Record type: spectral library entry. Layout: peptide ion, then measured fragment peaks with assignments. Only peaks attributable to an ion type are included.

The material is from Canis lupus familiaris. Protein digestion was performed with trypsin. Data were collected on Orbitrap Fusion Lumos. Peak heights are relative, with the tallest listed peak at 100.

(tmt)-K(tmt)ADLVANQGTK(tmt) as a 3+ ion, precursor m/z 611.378
230.170	22	tag ion
376.276	15	y1+
477.324	8	y2+
534.346	31	y3+
587.430	3	b1+
645.379	7	y4-NH3+
662.405	8	y4+
759.424	2	y5-NH3+
773.492	100	b3+
776.448	11	y5+
830.463	3	y6-NH3+
847.486	13	y6+
886.578	34	b4+
946.555	4	y7+
957.652	18	a5+
985.647	35	b5+
1056.683	17	b6+
1059.636	4	y8+
1170.728	13	b7+
1298.785	4	b8+
Match confidence: 99%

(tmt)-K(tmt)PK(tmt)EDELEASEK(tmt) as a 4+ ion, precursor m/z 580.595
217.082	5	int. SE
230.170	40	tag ion
376.276	51	y1+
487.309	5	y2-H2O+
505.319	34	y2+
559.434	19	a1+
587.429	24	b1+
592.351	54	y3+
663.387	46	y4+
699.387	6	int. PK(tmt)ED
774.420	5	y5-H2O+
792.431	17	y5+
1034.557	10	y7+
1170.782	6	b4+
1285.808	100	b5+
1386.857	19	a6+
1414.852	79	b6+
1499.940	21	a7+
1527.936	40	b7+
1628.983	34	a8+
1656.978	86	b8+
1728.015	9	b9+
1732.937	21	y11+
1797.040	7	b10-H2O+
1815.045	8	b10+
Match confidence: 99%

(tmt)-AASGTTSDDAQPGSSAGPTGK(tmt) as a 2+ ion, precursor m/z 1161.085
230.170	87	tag ion
301.208	31	b1+
372.245	26	b2+
433.298	20	y2+
459.274	20	b3+
617.346	19	b5+
631.397	34	y4+
688.421	41	y5+
759.457	24	y6+
920.458	24	b8+
1035.479	47	b9+
1087.595	100	y10+
1234.573	63	b11+
Match confidence: 99%

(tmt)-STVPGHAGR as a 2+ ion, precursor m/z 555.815
110.071	51	immonium H
175.119	31	y1+
230.170	84	tag ion
289.207	12	a1+
292.141	11	int. PGH
303.178	15	y3+
317.202	28	b1+
363.177	30	int. PGHA
400.241	16	b2-H2O+
404.730	68	b6++
418.251	69	b2+
440.248	30	b7++
468.759	12	b8++
489.325	34	a3+
517.319	99	b3+
577.285	41	y6-NH3+
594.312	96	y6+
671.394	100	b5+
693.380	21	y7+
780.455	16	a6+
794.426	43	y8+
808.456	14	b6+
936.518	14	b8+
Match confidence: 99%

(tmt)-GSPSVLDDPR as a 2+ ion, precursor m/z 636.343
158.093	3	y1-NH3+
175.119	18	y1+
230.171	9	tag ion
254.162	3	y2-H2O+
255.145	9	y2-NH3+
272.172	100	y2+
287.192	2	b1+
346.230	5	a2+
374.224	8	b2+
530.314	2	a4+
540.298	2	b4-H2O+
558.311	6	b4+
629.384	8	a5+
657.379	6	b5+
742.467	2	a6+
770.461	3	b6+
885.491	12	b7+
982.503	2	b8-H2O+
1000.517	38	b8+
Match confidence: 99%